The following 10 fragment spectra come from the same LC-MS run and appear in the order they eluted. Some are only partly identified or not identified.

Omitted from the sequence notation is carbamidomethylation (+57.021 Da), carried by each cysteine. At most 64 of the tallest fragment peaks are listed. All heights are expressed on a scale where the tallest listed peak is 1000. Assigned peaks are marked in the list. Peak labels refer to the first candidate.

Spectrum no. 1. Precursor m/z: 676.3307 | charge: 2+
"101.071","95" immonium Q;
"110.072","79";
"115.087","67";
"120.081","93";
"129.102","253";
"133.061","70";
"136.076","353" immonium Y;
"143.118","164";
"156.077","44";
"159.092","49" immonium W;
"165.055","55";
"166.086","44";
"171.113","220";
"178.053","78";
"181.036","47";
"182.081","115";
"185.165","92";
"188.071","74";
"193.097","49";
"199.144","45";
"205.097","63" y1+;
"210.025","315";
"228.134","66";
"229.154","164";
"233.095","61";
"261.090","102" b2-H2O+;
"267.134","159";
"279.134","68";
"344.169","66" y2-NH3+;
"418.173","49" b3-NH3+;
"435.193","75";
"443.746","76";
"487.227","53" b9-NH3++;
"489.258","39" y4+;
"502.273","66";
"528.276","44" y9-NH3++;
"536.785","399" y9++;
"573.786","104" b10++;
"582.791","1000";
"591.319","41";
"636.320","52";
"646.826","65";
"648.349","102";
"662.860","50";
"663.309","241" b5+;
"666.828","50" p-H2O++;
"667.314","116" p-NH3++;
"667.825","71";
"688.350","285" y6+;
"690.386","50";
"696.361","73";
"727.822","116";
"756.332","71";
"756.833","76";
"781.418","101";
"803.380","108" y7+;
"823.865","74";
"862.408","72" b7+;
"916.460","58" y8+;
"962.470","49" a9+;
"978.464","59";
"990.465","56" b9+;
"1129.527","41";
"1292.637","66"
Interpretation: YDRLDAQGARW with an M+1 precursor, firm
Mods: none
Theoretical neutral mass: 1349.6476 Da
Bond coverage: 7 of 10

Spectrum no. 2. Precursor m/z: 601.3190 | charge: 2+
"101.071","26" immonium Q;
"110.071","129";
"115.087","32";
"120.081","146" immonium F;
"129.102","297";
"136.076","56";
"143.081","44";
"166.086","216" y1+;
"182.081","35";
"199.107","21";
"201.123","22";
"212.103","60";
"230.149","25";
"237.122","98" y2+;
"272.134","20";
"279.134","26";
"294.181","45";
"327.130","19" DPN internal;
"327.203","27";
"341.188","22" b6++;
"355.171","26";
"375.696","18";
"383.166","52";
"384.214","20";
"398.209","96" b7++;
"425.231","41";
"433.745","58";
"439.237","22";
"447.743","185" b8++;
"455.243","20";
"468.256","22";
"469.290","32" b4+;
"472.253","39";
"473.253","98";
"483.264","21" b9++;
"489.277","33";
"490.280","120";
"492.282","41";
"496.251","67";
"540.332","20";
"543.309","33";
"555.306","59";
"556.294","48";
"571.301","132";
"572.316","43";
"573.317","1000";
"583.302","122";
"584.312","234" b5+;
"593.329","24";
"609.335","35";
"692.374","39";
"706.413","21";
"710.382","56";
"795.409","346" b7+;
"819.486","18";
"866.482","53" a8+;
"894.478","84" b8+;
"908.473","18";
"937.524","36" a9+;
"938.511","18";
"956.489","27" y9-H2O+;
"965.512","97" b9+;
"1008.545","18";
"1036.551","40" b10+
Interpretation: RALQDPNVAAF, firm
Mods: none
Theoretical neutral mass: 1200.6251 Da
Bond coverage: 7 of 10
Peptide ends: one end was not made by the enzyme

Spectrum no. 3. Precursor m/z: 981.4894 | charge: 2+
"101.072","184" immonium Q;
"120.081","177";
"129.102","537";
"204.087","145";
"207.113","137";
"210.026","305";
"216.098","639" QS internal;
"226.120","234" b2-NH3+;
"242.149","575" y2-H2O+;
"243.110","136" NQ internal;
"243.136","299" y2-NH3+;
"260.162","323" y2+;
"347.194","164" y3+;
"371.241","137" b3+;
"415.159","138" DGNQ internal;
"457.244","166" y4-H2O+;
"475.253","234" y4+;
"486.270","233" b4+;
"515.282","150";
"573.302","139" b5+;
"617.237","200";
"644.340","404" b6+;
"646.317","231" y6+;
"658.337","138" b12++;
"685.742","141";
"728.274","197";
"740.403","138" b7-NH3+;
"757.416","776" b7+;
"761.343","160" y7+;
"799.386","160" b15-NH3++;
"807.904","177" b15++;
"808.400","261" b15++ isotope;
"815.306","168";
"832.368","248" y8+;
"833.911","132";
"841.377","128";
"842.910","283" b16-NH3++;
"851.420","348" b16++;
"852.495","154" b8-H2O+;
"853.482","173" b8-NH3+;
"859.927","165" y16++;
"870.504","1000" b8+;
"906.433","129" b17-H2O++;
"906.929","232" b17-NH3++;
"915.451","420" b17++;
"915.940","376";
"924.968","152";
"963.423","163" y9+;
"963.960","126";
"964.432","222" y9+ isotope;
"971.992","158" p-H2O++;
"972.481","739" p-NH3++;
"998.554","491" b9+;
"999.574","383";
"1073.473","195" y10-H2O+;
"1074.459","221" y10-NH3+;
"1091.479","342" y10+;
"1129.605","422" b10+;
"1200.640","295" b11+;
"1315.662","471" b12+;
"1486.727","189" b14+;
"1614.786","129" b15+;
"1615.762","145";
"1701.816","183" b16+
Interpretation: NKKDSALIQMADGNQSQL with an M+1 precursor, firm
Mods: none
Theoretical neutral mass: 1959.9684 Da
Bond coverage: 15 of 17

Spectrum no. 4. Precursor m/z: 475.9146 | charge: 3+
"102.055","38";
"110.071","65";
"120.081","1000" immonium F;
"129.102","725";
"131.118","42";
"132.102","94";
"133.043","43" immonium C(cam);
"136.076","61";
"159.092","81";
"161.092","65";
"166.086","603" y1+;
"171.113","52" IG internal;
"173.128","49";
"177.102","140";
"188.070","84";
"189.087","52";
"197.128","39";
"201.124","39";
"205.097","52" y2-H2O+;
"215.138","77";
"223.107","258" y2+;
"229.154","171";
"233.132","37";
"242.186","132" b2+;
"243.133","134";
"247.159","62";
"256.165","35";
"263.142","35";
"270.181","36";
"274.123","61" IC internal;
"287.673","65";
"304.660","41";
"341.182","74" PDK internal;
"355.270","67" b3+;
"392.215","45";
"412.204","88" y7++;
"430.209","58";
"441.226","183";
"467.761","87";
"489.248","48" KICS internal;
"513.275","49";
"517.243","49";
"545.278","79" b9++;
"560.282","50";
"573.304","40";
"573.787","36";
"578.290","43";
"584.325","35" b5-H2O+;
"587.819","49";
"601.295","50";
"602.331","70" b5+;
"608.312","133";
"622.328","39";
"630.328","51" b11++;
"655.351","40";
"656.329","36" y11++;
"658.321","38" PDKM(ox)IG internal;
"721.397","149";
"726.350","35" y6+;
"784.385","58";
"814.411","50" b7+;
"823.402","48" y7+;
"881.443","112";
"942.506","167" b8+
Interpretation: IKICSPDKM(ox)IGF with an M+1 precursor, firm
Mods: oxidation on M9
Theoretical neutral mass: 1423.7203 Da
Bond coverage: 10 of 11

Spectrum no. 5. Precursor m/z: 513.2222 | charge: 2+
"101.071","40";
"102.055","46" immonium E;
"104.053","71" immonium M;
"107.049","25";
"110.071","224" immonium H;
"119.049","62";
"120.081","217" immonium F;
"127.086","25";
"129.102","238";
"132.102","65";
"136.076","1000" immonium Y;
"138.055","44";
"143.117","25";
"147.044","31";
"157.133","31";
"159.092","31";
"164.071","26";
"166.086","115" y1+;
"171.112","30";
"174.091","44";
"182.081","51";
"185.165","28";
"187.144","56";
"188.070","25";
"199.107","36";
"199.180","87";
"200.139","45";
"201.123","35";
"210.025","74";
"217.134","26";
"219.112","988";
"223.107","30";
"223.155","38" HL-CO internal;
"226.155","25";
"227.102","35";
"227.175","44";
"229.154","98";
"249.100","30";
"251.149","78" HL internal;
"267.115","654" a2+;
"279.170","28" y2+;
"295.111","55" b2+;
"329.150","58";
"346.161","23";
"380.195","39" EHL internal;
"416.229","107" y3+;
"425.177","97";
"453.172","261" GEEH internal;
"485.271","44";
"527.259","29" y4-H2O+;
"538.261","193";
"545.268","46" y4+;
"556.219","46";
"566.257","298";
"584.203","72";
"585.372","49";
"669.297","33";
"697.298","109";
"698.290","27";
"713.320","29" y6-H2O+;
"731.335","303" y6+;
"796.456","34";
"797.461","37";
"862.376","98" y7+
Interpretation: YMGEEHLF, firm
Mods: none
Theoretical neutral mass: 1024.4324 Da
Bond coverage: 6 of 7
Peptide ends: one end was not made by the enzyme

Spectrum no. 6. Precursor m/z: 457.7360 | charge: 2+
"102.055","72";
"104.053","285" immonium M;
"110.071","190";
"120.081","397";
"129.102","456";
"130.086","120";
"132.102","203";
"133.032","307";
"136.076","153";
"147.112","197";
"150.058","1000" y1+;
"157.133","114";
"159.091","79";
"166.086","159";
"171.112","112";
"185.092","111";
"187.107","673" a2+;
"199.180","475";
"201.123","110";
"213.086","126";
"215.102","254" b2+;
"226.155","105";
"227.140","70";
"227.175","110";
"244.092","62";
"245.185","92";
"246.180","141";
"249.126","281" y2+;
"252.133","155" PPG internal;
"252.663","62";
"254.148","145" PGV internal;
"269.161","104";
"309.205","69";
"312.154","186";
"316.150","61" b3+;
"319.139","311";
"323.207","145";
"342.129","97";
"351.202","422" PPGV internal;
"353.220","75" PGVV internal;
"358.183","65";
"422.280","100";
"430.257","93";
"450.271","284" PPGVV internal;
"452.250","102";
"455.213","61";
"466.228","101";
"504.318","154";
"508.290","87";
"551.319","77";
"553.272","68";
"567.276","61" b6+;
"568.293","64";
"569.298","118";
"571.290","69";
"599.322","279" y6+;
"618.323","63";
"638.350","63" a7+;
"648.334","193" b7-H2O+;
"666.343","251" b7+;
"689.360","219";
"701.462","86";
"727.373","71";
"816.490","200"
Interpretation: DVTPPGVVM, firm
Mods: none
Theoretical neutral mass: 913.4579 Da
Bond coverage: 5 of 8
Peptide ends: one end was not made by the enzyme

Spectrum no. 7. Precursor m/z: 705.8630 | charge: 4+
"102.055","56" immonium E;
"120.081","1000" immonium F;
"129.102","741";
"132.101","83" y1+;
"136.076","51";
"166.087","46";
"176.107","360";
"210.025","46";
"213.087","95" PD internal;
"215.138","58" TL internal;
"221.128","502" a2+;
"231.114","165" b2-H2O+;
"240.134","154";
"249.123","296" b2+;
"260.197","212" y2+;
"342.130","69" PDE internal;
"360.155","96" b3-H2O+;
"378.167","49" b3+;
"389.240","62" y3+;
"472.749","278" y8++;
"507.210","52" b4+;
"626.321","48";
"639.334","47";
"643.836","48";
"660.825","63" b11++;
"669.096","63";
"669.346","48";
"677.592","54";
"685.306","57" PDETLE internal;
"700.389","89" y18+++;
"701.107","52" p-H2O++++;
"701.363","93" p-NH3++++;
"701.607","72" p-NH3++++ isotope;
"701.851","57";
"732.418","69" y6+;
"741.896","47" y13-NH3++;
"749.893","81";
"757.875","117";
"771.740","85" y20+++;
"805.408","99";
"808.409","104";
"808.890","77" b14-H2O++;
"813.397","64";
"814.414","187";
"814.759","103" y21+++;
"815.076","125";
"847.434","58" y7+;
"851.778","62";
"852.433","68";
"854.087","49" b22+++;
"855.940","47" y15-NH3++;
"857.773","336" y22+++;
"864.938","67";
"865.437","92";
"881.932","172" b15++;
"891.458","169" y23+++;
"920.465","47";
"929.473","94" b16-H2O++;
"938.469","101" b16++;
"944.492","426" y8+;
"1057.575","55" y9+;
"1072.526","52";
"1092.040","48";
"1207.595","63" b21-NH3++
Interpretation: FTEEVDSRKIDQEGKIPDETLEKL with an M+1 precursor, firm
Mods: none
Theoretical neutral mass: 2818.4236 Da
Bond coverage: 13 of 23

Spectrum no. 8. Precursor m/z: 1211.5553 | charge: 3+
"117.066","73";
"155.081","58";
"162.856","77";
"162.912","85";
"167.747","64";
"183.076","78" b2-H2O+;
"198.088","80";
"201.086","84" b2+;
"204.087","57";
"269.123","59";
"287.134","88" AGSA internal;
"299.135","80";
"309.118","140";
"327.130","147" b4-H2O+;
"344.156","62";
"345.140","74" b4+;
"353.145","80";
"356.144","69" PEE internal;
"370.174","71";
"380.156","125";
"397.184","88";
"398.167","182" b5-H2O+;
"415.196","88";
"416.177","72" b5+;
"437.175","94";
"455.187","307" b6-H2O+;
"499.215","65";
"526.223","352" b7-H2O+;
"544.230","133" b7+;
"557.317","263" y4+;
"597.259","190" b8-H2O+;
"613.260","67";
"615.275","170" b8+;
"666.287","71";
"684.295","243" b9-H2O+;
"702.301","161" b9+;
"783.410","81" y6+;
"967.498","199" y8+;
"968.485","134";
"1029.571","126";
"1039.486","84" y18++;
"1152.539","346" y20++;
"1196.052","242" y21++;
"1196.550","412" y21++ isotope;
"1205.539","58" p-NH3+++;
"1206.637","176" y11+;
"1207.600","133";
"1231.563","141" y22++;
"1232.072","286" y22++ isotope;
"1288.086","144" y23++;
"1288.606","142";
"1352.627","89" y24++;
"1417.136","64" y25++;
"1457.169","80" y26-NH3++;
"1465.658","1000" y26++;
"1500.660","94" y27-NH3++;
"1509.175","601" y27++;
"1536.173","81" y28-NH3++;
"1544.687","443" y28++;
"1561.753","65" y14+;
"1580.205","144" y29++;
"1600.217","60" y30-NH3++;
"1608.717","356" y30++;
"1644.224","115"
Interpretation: EAGSAGAASPEELASPEERACPEEPAAPSPEPRVW with an M+1 precursor, firm
Mods: only the fixed ones
Theoretical neutral mass: 3630.6533 Da
Bond coverage: 19 of 34

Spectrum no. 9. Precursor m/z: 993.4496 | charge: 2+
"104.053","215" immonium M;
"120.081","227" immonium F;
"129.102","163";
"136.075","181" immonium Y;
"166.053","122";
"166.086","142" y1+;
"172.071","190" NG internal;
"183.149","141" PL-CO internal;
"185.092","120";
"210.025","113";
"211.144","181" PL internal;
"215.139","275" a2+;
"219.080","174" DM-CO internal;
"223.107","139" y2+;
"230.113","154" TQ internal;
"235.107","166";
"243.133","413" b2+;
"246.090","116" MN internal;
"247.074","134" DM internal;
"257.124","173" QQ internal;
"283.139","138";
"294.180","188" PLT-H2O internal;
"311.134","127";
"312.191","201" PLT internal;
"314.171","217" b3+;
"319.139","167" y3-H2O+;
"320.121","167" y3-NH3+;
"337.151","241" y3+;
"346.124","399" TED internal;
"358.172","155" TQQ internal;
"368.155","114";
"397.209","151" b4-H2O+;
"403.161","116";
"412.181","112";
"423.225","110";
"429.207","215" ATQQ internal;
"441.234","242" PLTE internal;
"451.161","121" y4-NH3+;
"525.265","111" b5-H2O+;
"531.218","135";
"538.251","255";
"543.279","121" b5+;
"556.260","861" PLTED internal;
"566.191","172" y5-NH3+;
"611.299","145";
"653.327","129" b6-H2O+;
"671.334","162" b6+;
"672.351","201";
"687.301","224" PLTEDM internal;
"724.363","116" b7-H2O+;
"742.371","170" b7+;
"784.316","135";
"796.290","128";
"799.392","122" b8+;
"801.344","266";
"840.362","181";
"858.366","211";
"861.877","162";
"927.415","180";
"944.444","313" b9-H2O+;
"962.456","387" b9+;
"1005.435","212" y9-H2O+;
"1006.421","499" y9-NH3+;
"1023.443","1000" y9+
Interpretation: LEATQQAGYPLTEDMNGF with an M+1 precursor, firm
Mods: none
Theoretical neutral mass: 1983.8884 Da
Bond coverage: 10 of 17

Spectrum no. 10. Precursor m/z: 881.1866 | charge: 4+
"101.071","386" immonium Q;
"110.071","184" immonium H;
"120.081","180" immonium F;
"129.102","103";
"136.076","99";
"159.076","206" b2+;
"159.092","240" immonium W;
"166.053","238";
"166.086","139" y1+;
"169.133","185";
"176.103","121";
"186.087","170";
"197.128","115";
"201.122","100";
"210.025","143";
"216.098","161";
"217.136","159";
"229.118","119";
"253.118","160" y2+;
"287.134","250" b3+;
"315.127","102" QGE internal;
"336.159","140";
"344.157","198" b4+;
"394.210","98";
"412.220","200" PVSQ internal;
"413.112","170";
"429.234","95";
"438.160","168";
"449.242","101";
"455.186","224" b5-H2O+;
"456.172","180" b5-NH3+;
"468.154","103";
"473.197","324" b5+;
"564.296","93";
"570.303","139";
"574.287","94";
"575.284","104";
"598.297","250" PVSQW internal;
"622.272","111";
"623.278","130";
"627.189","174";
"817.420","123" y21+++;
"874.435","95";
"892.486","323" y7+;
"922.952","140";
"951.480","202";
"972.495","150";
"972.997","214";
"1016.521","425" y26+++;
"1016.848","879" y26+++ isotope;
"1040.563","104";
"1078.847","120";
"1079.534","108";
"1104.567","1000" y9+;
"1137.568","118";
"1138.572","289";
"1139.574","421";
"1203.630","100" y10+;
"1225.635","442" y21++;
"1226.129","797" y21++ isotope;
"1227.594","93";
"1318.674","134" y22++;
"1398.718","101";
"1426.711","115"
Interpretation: TGQGEPVSQWPCNPEKTLIGHVPDQREIISF with an M+2 precursor, speculative; TGQGEPVSQ(deam)WPCNPEKTLIGHVPDQREIISF with an M+1 precursor, speculative; TGQGEPVSQWPCN(deam)PEKTLIGHVPDQREIISF with an M+1 precursor, speculative
A deamidated peptide is hard to tell from a heavier isotope of the unmodified one.

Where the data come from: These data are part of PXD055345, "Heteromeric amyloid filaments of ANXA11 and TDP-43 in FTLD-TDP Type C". Taxonomy: Homo sapiens. Proteins were cut into peptides with chymotrypsin. Measured on Q Exactive Plus (HCD).